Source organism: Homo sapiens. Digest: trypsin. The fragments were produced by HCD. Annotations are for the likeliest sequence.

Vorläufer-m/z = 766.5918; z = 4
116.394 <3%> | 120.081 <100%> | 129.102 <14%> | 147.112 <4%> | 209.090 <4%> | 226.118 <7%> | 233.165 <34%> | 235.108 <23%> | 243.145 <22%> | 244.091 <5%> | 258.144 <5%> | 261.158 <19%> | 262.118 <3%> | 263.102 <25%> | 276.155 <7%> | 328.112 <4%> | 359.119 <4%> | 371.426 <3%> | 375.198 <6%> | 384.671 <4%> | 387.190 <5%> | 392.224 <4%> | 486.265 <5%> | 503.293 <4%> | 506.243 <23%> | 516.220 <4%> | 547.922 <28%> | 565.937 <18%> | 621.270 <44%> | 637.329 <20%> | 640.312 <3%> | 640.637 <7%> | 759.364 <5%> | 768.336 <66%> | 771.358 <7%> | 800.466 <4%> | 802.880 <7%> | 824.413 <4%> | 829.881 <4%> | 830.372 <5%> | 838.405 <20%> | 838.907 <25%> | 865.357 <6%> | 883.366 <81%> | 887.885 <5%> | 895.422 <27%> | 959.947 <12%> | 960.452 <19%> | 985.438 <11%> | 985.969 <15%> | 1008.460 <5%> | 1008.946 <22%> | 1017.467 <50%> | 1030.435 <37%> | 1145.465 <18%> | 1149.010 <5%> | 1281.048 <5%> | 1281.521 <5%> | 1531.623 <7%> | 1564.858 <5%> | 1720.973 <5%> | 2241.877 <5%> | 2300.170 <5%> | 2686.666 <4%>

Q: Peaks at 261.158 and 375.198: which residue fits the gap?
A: The residue matching the gap of 114.040 is asparagine (N), residue mass 114.043.

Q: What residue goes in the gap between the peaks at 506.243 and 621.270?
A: The separation is 115.027, consistent with aspartate (D) at residue mass 115.027.

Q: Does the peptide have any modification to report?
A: Yes, record oxidation on M13.

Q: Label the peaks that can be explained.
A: Imm-F 120.081 | y1-H2O 129.102 | y1 147.112 | a2 233.165 | internal-DF-CO 235.108 | b2-H2O 243.145 | internal-NE 244.091 | y2-H2O 258.144 | b2 261.158 | internal-FN 262.118 | internal-DF 263.102 | y2 276.155 | internal-NED 359.119 | b3 375.198 | y6++ 384.671 | y3-H2O 387.190 | b7-NH3++ 392.224 | b4-NH3 486.265 | b4 503.293 | y4 506.243 | y5 621.270 | b11++ 637.329 | b17+++ 640.312 | b13++ 759.364 | y6 768.336 | b7 800.466 | b14++ 802.880 | b15-NH3++ 829.881 | b15++ 838.405 | b15++ 13C 838.907 | y7-H2O 865.357 | y7 883.366 | b16++ 895.422 | b17++ 959.947 | b17++ 13C 960.452 | b18-H2O++ 1008.460 | b18-NH3++ 1008.946 | b18++ 1017.467 | y8 1030.435 | y9 1145.465 | y22++ 1281.048

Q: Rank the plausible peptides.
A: LFNKPSIDDSRPM(ox)SANEDFDFDTEEK - 0.99

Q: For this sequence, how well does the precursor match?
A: Expected m/z 766.5936; deviation -2.3 ppm.

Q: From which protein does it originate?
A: Putative ankyrin repeat domain-containing protein 26-like protein (ANKRD26P1, Q6NSI1), residues 267 to 292.